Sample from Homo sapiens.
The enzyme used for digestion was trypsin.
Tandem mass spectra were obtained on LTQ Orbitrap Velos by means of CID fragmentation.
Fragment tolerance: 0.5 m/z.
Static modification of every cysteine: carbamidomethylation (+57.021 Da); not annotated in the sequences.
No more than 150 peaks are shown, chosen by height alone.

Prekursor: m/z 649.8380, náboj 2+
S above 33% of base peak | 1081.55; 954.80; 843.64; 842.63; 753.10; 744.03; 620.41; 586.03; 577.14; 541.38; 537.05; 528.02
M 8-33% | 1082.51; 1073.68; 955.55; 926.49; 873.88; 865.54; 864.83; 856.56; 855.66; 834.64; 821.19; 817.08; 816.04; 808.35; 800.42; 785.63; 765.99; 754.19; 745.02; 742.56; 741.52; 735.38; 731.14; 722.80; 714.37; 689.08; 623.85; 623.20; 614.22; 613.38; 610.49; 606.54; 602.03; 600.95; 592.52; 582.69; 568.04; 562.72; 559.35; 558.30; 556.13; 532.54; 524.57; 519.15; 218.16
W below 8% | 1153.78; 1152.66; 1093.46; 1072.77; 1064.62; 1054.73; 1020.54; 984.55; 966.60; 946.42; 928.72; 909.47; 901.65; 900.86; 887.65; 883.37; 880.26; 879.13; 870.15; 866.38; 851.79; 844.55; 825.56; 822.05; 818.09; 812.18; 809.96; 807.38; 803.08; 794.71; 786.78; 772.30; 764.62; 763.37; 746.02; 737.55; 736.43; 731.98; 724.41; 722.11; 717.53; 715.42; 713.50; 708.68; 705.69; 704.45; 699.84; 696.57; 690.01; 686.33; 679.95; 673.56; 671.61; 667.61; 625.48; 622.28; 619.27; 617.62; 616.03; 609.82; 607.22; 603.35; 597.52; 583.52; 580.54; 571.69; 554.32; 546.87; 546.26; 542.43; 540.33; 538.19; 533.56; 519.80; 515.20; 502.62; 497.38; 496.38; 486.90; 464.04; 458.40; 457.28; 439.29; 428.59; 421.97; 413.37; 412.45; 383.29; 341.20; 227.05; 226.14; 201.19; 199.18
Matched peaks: 199.18 = a2; 218.16 = y2; 227.05 = b2; 439.29 = b4-H2O; 457.28 = b4; 537.05 = y9²⁺; 540.33 = y5-H2O; 541.38 = b9²⁺; 558.30 = y5; 714.37 = y6; 715.42 = y6 iso1; 724.41 = b6-NH3; 741.52 = b6; 842.63 = y7; 966.60 = b8; 1081.55 = b9; 1082.51 = b9 iso1; 1152.66 = b10; 1153.78 = b10 iso1
Putative peptide: PETEKRPQDAK (99%)
Precursor mass error: -0.9 ppm
Matched intensity: 18%
Cleavages seen: 7 of 10
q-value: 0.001
Organism: Homo sapiens
Observed mass: 1297.661 Da
Order not fixed by the main ion series: P1-E2, T3-E4, P7-Q8